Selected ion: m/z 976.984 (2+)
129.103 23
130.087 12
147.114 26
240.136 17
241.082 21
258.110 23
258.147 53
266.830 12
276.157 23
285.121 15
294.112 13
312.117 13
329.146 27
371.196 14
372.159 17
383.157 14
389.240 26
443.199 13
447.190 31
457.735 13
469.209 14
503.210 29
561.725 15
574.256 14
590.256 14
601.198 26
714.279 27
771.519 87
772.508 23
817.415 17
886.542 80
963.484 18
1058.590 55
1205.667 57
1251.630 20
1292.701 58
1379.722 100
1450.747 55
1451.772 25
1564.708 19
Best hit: SSQEAASSFGDDRLLIEK (0.99)
Modifications: none | Matched intensity: 69% | Bonds covered: 10 of 17 | Source protein: Propionyl-CoA carboxylase alpha chain, mitochondrial (PCCA, P05165) | Organism: Homo sapiens
Marked peaks: 1379.722 y12, 771.519 y6, 886.542 y7, 1292.701 y11, 1205.667 y10, 1058.590 y9, 1450.747 y13, 258.147 y2-H2O, 503.210 b5, 329.146 int. QEA, 389.240 y3, 147.114 y1, 258.110 int. QE, 276.157 y2, 129.103 y1-H2O, 1564.708 b15, 817.415 y15-NH3^2, 285.121 b3-H2O, 574.256 b6, 130.087 y1-NH3

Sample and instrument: Organism(s): Homo sapiens. Fragmented using HCD.